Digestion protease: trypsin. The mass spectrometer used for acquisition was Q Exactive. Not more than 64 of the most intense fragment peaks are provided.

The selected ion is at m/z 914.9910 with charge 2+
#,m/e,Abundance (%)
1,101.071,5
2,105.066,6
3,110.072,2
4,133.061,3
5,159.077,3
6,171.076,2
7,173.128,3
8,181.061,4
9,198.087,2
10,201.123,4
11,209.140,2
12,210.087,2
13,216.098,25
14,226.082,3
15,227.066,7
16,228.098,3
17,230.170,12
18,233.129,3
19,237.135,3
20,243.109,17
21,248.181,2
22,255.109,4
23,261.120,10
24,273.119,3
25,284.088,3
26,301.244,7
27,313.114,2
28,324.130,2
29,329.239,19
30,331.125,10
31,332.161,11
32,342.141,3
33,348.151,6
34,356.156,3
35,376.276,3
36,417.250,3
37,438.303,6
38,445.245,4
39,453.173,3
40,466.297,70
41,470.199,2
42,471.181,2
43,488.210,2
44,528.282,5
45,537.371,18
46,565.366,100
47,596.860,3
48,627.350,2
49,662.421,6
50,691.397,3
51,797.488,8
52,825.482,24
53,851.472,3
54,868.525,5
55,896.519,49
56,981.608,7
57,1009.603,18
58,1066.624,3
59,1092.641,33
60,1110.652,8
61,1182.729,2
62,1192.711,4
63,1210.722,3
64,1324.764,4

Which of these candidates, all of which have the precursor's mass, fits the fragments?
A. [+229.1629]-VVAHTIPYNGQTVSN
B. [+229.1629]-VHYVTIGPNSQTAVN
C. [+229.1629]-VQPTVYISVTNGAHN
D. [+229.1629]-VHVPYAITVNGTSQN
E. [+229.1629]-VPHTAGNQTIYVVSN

D

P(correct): 99%
Ions assigned:
565.366: b3
466.297: b2
896.519: b6
1092.641: b8-H2O
216.098: int. SQ
825.482: b5
329.239: b1
537.371: a3
1009.603: b7
243.109: y2-H2O
230.170: intact tag
332.161: int. PYA
261.120: y2
331.125: y3-NH3
797.488: a5
1110.652: b8
301.244: a1
981.608: a7
662.421: b4
348.151: y3
438.303: a2
868.525: a6
101.071: Q immonium
255.109: int. NGT-H2O
445.245: int. PYAI
201.123: int. TV
273.119: int. NGT
133.061: y1
237.135: int. HV
173.128: int. TV-CO
159.077: int. GT
209.140: int. HV-CO
110.072: H immonium
198.087: int. SQ-H2O
488.210: y5-H2O